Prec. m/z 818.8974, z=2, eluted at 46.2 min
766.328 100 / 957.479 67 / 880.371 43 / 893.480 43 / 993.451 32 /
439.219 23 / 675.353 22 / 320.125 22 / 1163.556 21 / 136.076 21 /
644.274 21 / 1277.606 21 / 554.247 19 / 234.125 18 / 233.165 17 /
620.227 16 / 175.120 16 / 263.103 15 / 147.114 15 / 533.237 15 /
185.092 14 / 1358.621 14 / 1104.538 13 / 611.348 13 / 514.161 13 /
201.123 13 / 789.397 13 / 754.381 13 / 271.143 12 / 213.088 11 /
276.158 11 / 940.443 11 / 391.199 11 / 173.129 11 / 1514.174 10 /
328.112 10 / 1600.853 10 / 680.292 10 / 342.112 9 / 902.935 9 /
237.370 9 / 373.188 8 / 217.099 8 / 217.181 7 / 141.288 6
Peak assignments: 147.11 y1 | 675.35 y6 | 789.40 y7 | 957.48 y9 | 1104.54 y10 | 263.10 b2 | 320.13 b3 | 533.24 b5 | 680.29 b6 | 893.48 y9-64 | 940.44 y9-17 | 271.14 internal-GVN
Proposed peptides:
* FDGVNFPANGPVM(ox)QK - high
Modified residues: oxidation on M13 | Monoisotopic mass: 1635.7715 Da | Precursor error: +5.3 ppm | Bonds covered: 7 of 14 | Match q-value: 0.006 | From protein: Green fluorescent protein (Q962P9) | Stretches of unproven order: F1-D2, V4-N5, P7-A8, G10-Q14

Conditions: The protein sample was treated with trypsin for digestion. Instrument = Orbitrap Fusion Lumos.